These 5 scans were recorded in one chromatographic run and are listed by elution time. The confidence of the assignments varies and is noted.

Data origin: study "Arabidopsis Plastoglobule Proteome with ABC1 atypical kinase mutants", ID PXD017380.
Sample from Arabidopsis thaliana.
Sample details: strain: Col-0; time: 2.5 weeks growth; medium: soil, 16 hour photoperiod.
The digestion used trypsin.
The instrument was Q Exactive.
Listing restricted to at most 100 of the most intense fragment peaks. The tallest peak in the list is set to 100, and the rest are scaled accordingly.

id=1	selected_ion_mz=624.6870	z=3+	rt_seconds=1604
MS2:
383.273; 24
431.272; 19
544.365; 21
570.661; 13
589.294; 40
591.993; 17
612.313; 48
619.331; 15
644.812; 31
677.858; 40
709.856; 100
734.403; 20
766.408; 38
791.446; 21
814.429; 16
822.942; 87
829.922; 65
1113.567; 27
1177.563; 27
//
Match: VKLLIQNQDEM(ox)IKAGR, 80%; VKLLIQNQDEM(ox)LKAGR, 10%
What each peak is for the first candidate:
y4	431.272
y5	544.365
y10^2	589.294
y11-NH3^2	644.812
y12-CH4SO^2	677.858
y12^2	709.856
y13-CH4SO^2	734.403
y13^2	766.408
y14-NH3^2	814.429
y14^2	822.942
y10-CH4SO	1113.567
y10	1177.563

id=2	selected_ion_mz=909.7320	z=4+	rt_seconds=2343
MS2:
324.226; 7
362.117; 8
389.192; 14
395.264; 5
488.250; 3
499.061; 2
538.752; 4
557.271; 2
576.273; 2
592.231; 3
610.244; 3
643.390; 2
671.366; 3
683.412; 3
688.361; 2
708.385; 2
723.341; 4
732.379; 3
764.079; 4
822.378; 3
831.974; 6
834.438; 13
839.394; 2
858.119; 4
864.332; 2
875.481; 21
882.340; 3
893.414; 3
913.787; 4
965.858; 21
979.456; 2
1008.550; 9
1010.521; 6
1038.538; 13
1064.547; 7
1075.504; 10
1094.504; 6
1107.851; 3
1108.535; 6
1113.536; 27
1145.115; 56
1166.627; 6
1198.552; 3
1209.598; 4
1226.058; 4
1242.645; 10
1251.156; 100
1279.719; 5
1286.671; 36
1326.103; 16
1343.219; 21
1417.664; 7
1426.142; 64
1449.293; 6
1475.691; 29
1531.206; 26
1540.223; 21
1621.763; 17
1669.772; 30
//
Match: YSEITFPILAPDPATNKDVHFLKYPIYVGGNR, 90%
Bond coverage: 9 of 31
What each peak is:
internal PILA	395.264
b5-H2O	576.273
b6-H2O	723.341
y22^3	834.438
y23^3	858.119
y8	875.481
y26^3	965.858
y9	1038.538
y20^2	1145.115
y10	1166.627
y22-NH3^2	1242.645
y22^2	1251.156
y11	1279.719
y23^2	1286.671
y24^2	1343.219

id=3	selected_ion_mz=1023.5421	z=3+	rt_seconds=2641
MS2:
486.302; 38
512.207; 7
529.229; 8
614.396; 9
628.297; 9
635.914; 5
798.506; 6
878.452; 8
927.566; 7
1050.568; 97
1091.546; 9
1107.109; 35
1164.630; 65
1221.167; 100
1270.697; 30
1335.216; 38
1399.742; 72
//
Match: NGVEEVLDLGPLSDFEKEGLEALKPELK, 90%
Bond coverage: 11 of 27
What each peak is:
y4	486.302
b5-NH3	512.207
b5	529.229
y5	614.396
b6	628.297
y7	798.506
y8	927.566
y19^2	1050.568
y20^2	1107.109
y21^2	1164.630
y22^2	1221.167
y23^2	1270.697
y24^2	1335.216
y25^2	1399.742

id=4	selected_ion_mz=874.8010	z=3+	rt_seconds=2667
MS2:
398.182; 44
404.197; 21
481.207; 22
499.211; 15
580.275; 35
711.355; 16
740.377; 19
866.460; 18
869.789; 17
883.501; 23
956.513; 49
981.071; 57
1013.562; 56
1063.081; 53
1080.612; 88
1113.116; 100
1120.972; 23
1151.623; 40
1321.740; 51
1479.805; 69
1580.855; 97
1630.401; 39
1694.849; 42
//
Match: DPNATVIM(ox)LATGTGIAPFRSFLWK, 90%
Bond coverage: 8 of 23
What each peak is:
b5-H2O	481.207
b5	499.211
b6-H2O	580.275
b7	711.355
y17^2	956.513
y8	1080.612
y20^2	1113.116
y9	1151.623
y11	1321.740
y13	1479.805
y14	1580.855

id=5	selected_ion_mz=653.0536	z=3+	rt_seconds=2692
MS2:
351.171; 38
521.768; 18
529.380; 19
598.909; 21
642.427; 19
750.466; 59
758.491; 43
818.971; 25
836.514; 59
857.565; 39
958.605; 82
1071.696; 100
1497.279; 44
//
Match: EGVTATDLVLTVTQILRK, 90%
Bond coverage: 8 of 17
What each peak is:
y4	529.380
y11^2	642.427
y13^2	750.466
y6	758.491
y15^2	836.514
y7	857.565
y8	958.605
y9	1071.696